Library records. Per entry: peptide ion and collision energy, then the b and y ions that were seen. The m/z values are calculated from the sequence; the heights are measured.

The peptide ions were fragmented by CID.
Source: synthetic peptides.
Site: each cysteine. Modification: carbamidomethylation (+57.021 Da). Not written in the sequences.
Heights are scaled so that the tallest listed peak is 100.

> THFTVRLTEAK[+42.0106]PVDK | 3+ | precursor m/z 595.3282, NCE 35
239.114	10	b2
386.182	4	b3
458.261	5	y4
465.251	2	y8²⁺
543.291	1	b9²⁺
586.298	8	b5
628.366	2	y5
649.377	2	y11²⁺
663.862	4	b11²⁺
699.404	15	y6
773.435	100	y13²⁺
819.436	2	b14²⁺
828.446	2	y7
929.494	3	y8

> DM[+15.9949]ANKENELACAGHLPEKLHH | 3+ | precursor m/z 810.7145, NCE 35
293.136	2	y2
406.220	2	y3
448.150	2	b4
505.780	4	y8²⁺
531.232	2	b9²⁺
534.315	13	y4
569.809	2	y10²⁺
649.825	5	y11²⁺
682.284	4	b12²⁺
685.343	9	y12²⁺
705.287	7	b6
710.795	2	b13²⁺
741.885	5	y13²⁺
760.410	78	y6
779.325	33	b14²⁺
819.330	4	b7
835.867	38	b15²⁺
863.428	13	y15²⁺
873.494	16	y7
884.393	2	b16²⁺
927.949	22	y16²⁺
948.373	11	b8
991.997	13	y17²⁺
1010.553	5	y8
1012.962	9	b18²⁺
1049.018	11	y18²⁺
1061.457	15	b9
1067.574	7	y9
1069.504	15	b19²⁺
1084.537	18	y19²⁺
1132.494	4	b10
1138.612	100	y10
1363.562	4	b12
1420.583	5	b13

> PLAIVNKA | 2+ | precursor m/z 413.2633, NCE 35
211.144	36	b2
218.150	3	y2
282.181	20	b3
332.193	7	y3
364.737	1	y7²⁺
368.739	13	b7²⁺
395.265	28	b4
431.261	23	y4
494.334	11	b5
544.345	21	y5
608.377	7	b6
615.382	100	y6
728.466	10	y7
736.472	2	b7

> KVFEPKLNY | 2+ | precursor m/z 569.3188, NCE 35
182.081	3	y1
228.171	15	b2
296.124	9	y2
375.239	10	b3
409.208	4	y3
421.760	1	b7²⁺
478.782	20	b8²⁺
504.282	39	b4
505.271	10	y8²⁺
537.303	5	y4
601.334	5	b5
634.356	97	y5
729.429	22	b6
763.398	14	y6
842.513	20	b7
910.467	100	y7
956.556	3	b8
1009.535	64	y8

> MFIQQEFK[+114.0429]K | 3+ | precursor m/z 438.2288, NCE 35
147.113	3	y1
268.663	5	y3²⁺
279.116	34	b2
333.184	2	y4²⁺
389.251	36	y2
392.200	13	b3
397.214	11	y5²⁺
461.243	14	y6²⁺
517.785	100	y7²⁺
520.259	14	b4
536.319	48	y3
583.787	6	b8²⁺
591.319	85	y8²⁺
648.317	13	b5
665.362	16	y4
777.360	8	b6
793.420	7	y5
921.479	1	y6

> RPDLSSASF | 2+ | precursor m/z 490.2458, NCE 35
166.086	44	y1
253.118	58	y2
254.161	11	b2
324.155	5	y3
364.190	8	b7²⁺
369.188	2	b3
407.706	74	b8²⁺
411.187	6	y4
482.272	44	b4
498.219	2	y5
569.304	10	b5
656.336	11	b6
726.330	3	y7
727.373	92	b7
814.405	100	b8

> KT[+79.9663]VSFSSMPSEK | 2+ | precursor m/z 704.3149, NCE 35
276.155	12	y2
310.116	14	b2
339.660	2	y6²⁺
363.187	7	y3
365.662	5	b6²⁺
383.176	6	y7²⁺
409.185	66	b3
456.710	13	y8²⁺
460.240	100	y4
474.698	3	b8²⁺
496.217	17	b4
500.226	6	y9²⁺
523.225	1	b9²⁺
549.760	10	y10²⁺
566.741	5	b10²⁺
591.281	45	y5
631.262	17	b11²⁺
640.267	37	y11²⁺
643.285	15	b5
678.313	54	y6
730.317	4	b6
765.345	37	y7
817.349	5	b7
912.413	31	y8
948.390	46	b8
999.445	65	y9
1045.442	2	b9
1098.514	57	y10
1132.474	1	b10
1261.517	18	b11
1279.528	32	y11

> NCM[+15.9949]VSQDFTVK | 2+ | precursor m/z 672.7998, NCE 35
246.181	4	y2
275.081	19	b2
347.229	14	y3
412.711	2	y7²⁺
422.116	21	b3
462.245	1	y8²⁺
494.297	16	y4
521.185	37	b4
535.763	5	y9²⁺
608.217	8	b5
609.324	21	y5
615.778	35	y10²⁺
736.275	5	b6
737.383	15	y6
824.415	100	y7
851.302	10	b7
923.483	41	y8
998.371	9	b8
1070.519	42	y9
1099.418	5	b9
1198.487	11	b10

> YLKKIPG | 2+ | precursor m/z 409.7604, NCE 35
173.092	76	y2
271.687	9	y5²⁺
277.155	46	b2
286.176	14	y3
372.244	19	b6²⁺
414.271	10	y4
533.345	19	b4
542.366	100	y5
646.429	73	b5
655.450	10	y6

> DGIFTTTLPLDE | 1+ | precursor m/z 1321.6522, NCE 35
433.208	2	b4
473.224	22	y4
586.308	19	y5
687.356	5	y6
736.351	8	b7
788.404	8	y7
849.435	100	b8
889.451	8	y8
946.488	3	b9
1036.520	8	y9
1059.572	8	b10
1174.599	25	b11

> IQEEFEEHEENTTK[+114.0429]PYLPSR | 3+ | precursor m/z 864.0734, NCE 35
359.204	10	y3
366.706	2	y6²⁺
371.193	2	b3
472.288	4	y4
487.775	8	y7²⁺
500.235	2	b4
538.298	2	y8²⁺
588.822	2	y9²⁺
635.351	3	y5
645.844	2	y10²⁺
647.304	1	b5
650.770	1	b10²⁺
707.792	1	b11²⁺
710.365	1	y11²⁺
732.404	100	y6
758.315	3	b12²⁺
774.886	2	y12²⁺
776.346	1	b6
808.839	4	b13²⁺
843.416	3	y13²⁺
905.389	1	b7
907.937	5	y14²⁺
929.908	12	b14²⁺
972.458	4	y15²⁺
974.542	11	y7
1042.448	2	b8
1045.993	10	y16²⁺
1059.966	2	b16²⁺
1075.589	4	y8
1110.514	10	y17²⁺
1116.508	11	b17²⁺
1171.490	2	b9
1175.035	45	y18²⁺
1176.637	16	y9
1239.064	1	y19²⁺
1300.533	4	b10
1414.576	4	b11
1515.623	3	b12
1616.671	2	b13

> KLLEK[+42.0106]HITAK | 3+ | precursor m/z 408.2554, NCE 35
147.113	11	y1
218.150	3	y2
242.186	7	b2
242.660	4	b4²⁺
285.174	6	y5²⁺
319.198	16	y3
327.713	14	b5²⁺
355.270	5	b3
370.227	51	y6²⁺
396.242	27	b6²⁺
432.282	20	y4
434.748	7	y7²⁺
452.784	7	b7²⁺
484.313	8	b4
491.290	59	y8²⁺
503.308	8	b8²⁺
538.827	13	b9²⁺
547.832	100	y9²⁺
569.341	11	y5
654.419	2	b5
739.446	4	y6
791.477	2	b6
868.489	4	y7

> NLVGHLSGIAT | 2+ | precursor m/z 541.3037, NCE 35
191.103	16	y2
228.134	12	b2
327.203	15	b3
361.208	2	y4
427.740	2	y9²⁺
446.256	16	b9²⁺
448.240	2	y5
481.775	100	b10²⁺
484.282	3	y10²⁺
521.283	1	b5
634.367	5	b6
721.399	8	b7
755.405	27	y8
778.421	4	b8
854.473	44	y9
891.505	93	b9
962.542	22	b10